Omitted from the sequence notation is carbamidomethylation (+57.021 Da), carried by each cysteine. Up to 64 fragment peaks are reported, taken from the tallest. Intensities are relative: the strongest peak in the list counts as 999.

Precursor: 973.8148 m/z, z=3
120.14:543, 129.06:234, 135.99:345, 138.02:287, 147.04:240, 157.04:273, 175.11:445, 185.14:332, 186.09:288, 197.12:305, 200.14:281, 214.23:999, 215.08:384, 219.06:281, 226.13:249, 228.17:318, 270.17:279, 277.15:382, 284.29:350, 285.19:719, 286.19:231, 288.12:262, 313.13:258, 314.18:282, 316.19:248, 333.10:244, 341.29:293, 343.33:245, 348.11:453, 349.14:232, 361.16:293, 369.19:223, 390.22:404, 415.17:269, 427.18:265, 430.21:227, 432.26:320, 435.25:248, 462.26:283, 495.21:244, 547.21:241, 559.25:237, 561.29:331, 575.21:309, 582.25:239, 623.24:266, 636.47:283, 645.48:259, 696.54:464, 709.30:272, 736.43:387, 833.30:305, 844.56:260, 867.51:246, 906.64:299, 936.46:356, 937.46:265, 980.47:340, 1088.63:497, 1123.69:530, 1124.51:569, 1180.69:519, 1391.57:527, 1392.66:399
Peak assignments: y1 +R = 175.11; y2 +L = 288.12; y3 +F = 435.25; y5 +ST = 623.24; y6 +L = 736.43; y6++ = 369.19; y8 +TV = 936.46; y12++ = 696.54; y14++ +CL = 833.30; y15++ +F = 906.64; y16++ +F = 980.47; y19++ +ATD = 1123.69; b2 +VN = 214.23; b3 +A = 285.19; b4 +M(ox) = 432.26; b5 +E = 561.29; y1-H2O = 157.04; y2-H2O = 270.17; b2-NH3 = 197.12; b4-NH3 = 415.17; immonium F = 120.14; y8 isotope = 937.46
Peptide: VNAM(ox)EIATDFFCLPDKDTVLSTFLR (prob. 99%)
PTMs: oxidation on M4
Theoretical neutral mass: 2918.4194 Da
Bond coverage: 15 of 24
Protein: T4-like DNA polymerase (SPN3US_0044, G5DED7)
Taxon: Salmonella phage
Precursor neutral mass: 2918.423 Da

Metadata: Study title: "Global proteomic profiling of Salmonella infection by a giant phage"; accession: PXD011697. The sample under study is from Salmonella phage SPN3US. Experimental condition: material: cells; medium: M9CA medium with glucose. Digestion enzyme: trypsin. Measured on Orbitrap Fusion Lumos. Low-resolution MS/MS; allow 0.5 m/z on fragment masses.